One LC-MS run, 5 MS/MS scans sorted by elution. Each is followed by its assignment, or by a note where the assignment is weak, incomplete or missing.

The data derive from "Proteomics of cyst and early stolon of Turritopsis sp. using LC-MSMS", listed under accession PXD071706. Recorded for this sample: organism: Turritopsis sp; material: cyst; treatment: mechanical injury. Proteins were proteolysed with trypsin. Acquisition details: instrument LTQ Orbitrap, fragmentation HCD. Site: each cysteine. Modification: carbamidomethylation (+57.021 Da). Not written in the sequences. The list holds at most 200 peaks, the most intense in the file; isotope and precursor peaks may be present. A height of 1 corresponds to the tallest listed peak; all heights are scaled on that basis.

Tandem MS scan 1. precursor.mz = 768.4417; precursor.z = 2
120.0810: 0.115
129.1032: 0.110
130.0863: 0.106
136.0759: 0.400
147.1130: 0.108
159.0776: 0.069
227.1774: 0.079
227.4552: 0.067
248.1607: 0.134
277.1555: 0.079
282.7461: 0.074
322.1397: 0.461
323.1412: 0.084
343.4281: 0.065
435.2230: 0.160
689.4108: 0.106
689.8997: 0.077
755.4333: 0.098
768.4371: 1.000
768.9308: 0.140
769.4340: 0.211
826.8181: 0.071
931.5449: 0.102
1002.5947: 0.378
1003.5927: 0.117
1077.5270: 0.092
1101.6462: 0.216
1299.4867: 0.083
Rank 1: SAYLVADKVEVITK
Confidence in the match: confident, 99%
Other candidates: none
Identified fragments:
m/z 129.1032: y1-H2O
m/z 130.0863: y1-NH3
m/z 136.0759: Imm-Y
m/z 147.1130: y1
m/z 159.0776: b2
m/z 248.1607: y2
m/z 277.1555: int(YL)
m/z 322.1397: b3
m/z 323.1412: b3 isotope
m/z 435.2230: b4
m/z 689.4108: y12++
m/z 768.4371: p++
m/z 931.5449: y8
m/z 1002.5947: y9
m/z 1003.5927: y9 isotope
m/z 1101.6462: y10

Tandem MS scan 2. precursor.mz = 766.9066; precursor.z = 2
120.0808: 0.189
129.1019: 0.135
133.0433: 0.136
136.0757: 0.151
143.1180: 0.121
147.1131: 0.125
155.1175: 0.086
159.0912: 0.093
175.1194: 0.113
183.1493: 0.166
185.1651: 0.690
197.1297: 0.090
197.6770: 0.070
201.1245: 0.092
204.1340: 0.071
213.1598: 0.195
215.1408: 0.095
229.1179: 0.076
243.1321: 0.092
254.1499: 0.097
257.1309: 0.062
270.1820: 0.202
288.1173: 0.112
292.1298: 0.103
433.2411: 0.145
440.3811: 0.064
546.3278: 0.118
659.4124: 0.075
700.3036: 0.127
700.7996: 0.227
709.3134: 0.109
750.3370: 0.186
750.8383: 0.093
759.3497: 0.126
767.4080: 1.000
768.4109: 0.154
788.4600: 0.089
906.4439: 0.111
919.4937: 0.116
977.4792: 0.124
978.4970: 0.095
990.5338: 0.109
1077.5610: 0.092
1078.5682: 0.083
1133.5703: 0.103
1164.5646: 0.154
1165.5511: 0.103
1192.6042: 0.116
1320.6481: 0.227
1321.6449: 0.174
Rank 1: VIGADSAME(me)VITQGK
Confidence in the match: tentative, 50%
Other candidates: none
Identified fragments:
m/z 129.1019: y1-H2O
m/z 147.1131: y1
m/z 185.1651: a2
m/z 204.1340: y2
m/z 213.1598: b2
m/z 270.1820: b3
m/z 433.2411: y4
m/z 546.3278: y5
m/z 788.4600: y7
m/z 919.4937: y8
m/z 990.5338: y9
m/z 1077.5610: y10
m/z 1078.5682: y10 isotope
m/z 1192.6042: y11
m/z 1320.6481: y13
m/z 1321.6449: y13 isotope

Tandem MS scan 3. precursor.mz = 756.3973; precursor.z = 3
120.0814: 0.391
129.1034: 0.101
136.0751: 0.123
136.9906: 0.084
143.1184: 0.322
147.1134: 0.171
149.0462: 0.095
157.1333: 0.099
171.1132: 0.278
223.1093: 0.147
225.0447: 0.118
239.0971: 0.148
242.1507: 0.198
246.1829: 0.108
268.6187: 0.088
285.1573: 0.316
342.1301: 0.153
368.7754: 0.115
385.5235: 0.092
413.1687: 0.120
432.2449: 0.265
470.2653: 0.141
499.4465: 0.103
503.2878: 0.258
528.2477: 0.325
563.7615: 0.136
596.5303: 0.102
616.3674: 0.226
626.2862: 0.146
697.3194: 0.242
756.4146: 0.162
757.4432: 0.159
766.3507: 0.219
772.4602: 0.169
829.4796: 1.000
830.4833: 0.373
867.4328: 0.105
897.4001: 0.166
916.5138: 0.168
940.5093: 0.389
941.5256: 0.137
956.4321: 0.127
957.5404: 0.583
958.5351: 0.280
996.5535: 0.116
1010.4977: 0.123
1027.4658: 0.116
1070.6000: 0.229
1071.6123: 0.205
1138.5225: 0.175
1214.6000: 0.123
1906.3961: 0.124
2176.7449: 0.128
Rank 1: DVNPDEAVAVGAAVQGGVLAGEVK at M+2
Confidence in the match: fairly confident, 85%
Other candidates: DVN(deam)PDEAVAVGAAVQGGVLAGEVK at M+1, doubtful, 5%
Identified fragments under the best match:
m/z 129.1034: y1-H2O
m/z 147.1134: y1
m/z 242.1507: int(AVA)
m/z 246.1829: y2
m/z 285.1573: int(VQG)
m/z 342.1301: int(PDE)
m/z 413.1687: int(PDEA)
m/z 432.2449: y4
m/z 470.2653: y10-H2O++
m/z 503.2878: y5
m/z 616.3674: y6
m/z 772.4602: y8
m/z 829.4796: y9
m/z 830.4833: y9 isotope
m/z 940.5093: y10-NH3
m/z 957.5404: y10
m/z 958.5351: y10 isotope
m/z 1010.4977: b10

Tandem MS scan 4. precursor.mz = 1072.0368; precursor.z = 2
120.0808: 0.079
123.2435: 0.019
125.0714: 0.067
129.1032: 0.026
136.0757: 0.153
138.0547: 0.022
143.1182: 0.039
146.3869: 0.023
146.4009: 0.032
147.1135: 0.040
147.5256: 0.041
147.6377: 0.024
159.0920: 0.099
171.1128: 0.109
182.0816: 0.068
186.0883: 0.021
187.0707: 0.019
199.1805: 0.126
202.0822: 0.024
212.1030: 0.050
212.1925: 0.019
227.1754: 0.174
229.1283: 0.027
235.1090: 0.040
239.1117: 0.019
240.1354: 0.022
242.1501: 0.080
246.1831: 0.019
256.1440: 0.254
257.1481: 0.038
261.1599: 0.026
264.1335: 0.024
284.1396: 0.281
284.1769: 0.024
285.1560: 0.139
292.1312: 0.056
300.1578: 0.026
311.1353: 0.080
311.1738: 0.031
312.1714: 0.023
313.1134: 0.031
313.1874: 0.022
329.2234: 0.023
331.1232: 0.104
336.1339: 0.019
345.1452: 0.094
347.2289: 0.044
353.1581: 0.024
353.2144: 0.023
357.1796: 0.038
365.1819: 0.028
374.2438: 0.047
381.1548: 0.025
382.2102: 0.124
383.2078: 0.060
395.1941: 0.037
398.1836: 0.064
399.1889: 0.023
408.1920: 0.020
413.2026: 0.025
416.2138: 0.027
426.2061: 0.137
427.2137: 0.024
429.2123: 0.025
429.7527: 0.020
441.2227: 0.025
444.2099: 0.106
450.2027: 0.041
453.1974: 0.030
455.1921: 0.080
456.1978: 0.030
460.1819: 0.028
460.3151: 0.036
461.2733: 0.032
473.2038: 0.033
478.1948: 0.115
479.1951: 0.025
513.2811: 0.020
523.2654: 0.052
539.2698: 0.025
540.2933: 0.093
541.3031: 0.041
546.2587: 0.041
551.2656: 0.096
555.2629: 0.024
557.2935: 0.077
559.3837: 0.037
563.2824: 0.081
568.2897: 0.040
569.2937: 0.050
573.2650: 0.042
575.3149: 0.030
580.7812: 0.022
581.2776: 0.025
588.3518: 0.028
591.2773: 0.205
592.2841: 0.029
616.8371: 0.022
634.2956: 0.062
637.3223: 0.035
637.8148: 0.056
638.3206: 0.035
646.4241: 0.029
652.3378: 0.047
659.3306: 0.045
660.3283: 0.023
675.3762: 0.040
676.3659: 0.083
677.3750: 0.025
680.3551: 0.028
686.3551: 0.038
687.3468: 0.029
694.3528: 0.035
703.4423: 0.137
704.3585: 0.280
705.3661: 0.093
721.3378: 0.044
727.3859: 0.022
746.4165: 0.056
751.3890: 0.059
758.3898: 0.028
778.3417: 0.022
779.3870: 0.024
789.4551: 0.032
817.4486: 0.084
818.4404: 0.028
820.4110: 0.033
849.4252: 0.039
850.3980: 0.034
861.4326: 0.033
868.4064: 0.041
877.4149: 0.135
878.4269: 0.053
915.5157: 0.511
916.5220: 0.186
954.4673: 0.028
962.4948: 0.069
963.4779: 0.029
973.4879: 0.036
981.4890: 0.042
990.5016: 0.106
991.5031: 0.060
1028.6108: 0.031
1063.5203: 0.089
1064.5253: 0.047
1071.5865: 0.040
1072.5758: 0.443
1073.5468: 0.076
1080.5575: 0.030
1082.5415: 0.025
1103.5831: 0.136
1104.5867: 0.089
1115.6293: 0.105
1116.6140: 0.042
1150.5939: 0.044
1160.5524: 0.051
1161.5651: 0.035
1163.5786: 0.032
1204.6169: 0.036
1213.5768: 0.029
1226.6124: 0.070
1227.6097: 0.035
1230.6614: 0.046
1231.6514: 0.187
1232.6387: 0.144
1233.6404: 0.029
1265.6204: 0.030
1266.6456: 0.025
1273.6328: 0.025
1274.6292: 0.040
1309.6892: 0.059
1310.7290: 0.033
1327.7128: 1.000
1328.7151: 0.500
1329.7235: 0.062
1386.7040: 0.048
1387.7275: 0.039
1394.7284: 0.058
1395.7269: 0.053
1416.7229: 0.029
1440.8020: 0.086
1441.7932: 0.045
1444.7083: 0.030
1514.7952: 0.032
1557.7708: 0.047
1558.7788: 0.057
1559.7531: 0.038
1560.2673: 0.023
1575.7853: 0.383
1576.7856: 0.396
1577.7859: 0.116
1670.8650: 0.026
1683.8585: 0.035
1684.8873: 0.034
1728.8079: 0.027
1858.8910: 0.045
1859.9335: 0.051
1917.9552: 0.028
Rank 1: VANPWPNVDAHSGVLLQYY
Confidence in the match: confident, 99%
Other candidates: none
Identified fragments:
m/z 136.0757: Imm-Y
m/z 143.1182: a2
m/z 159.0920: Imm-W
m/z 171.1128: b2
m/z 182.0816: y1
m/z 285.1560: b3
m/z 345.1452: y2
m/z 365.1819: b4-NH3
m/z 382.2102: b4
m/z 455.1921: y3-H2O
m/z 456.1978: y3-H2O isotope
m/z 473.2038: y3
m/z 540.2933: a5
m/z 551.2656: b5-NH3
m/z 568.2897: b5
m/z 751.3890: a7
m/z 779.3870: b7
m/z 861.4326: b8-NH3
m/z 981.4890: b18++
m/z 1063.5203: p-NH3++
m/z 1150.5939: y10
m/z 1265.6204: y11
m/z 1444.7083: b14
m/z 1557.7708: b15
m/z 1558.7788: b15 isotope
m/z 1575.7853: y14
m/z 1576.7856: y14 isotope
m/z 1577.7859: y14 2nd isotope
m/z 1670.8650: b16

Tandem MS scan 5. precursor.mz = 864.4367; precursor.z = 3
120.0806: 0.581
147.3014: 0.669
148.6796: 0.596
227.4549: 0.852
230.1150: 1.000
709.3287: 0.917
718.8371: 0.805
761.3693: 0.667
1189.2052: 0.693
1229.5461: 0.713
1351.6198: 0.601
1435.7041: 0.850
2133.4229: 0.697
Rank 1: SAASQKPRSRGILHSLFCCVCR at M+1
Confidence in the match: doubtful, 30%
Other candidates: none
Identified fragments:
m/z 120.0806: Imm-F
m/z 230.1150: b3
m/z 761.3693: y12++
m/z 1351.6198: y10